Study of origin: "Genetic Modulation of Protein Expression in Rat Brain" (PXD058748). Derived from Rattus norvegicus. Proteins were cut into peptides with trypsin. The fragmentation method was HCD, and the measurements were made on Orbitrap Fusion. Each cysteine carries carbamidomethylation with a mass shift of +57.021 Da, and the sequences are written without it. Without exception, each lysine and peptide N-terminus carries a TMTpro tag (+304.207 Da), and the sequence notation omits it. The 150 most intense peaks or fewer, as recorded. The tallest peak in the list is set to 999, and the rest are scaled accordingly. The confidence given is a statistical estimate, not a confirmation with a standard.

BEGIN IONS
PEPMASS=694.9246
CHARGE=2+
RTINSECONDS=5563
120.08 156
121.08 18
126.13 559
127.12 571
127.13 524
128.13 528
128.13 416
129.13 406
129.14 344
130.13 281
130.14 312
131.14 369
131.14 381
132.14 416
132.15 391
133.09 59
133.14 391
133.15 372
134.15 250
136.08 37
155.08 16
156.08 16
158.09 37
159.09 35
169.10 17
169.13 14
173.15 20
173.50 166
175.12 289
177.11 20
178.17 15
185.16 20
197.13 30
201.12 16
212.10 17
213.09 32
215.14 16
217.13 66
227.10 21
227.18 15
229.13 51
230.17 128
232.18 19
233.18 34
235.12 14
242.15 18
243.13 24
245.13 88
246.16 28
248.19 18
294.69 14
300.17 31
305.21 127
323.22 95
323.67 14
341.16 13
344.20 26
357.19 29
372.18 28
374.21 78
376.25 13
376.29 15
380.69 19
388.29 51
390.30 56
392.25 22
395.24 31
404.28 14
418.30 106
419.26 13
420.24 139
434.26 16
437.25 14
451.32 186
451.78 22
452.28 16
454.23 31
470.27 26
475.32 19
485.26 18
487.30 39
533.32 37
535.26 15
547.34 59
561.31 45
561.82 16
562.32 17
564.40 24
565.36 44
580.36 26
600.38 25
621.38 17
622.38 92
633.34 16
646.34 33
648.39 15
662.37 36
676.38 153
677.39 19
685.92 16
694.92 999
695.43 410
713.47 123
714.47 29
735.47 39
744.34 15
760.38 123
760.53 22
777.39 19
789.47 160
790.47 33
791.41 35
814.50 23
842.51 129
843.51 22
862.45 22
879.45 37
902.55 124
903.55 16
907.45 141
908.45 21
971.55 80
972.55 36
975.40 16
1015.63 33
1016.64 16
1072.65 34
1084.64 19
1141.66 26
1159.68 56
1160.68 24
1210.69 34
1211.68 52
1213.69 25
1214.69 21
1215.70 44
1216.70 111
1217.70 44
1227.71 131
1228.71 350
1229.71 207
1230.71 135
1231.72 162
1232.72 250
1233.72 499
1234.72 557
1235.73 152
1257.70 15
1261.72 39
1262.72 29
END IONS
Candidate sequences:
1. LEELLLGAAR: 0.99
Calculated monoisotopic mass: 1387.8360 Da | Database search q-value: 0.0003 | Order not shown by the fragments: none
Peak labels:
175.12  y1
246.16  y2
374.21  y4
487.30  y5
600.38  y6
713.47  y7
842.51  y8
971.55  y9
418.30  b1
547.34  b2
676.38  b3
789.47  b4
902.55  b5
1015.63  b6
1072.65  b7
158.09  y1-17
229.13  y2-17
300.17  y3-17
357.19  y4-17
470.27  y5-17
390.30  a1
648.39  a3
685.92  prec-18^2+
694.92  prec^2+
242.15  int. LGA
372.18  int. EEL
485.26  int. EELL
305.21  whole tag
126.13  reporter ion
127.12  reporter ion
127.13  reporter ion
128.13  reporter ion
128.13  reporter ion
129.13  reporter ion
129.14  reporter ion
130.13  reporter ion
130.14  reporter ion
131.14  reporter ion
131.14  reporter ion
132.14  reporter ion
132.15  reporter ion
133.14  reporter ion
133.15  reporter ion
134.15  reporter ion
677.39  b3 13C
695.43  prec^2+ 13C
714.47  y7 13C
790.47  b4 13C
843.51  y8 13C
903.55  b5 13C
972.55  y9 13C
1016.64  b6 13C
Further peaks fit a co-eluting peptide: DPENFPFVVLGNK (3+, m/z 695.39): y1 451.32, y2 565.36, y3 622.38, b3 646.34, y4 735.47, b4 760.38, b5 907.45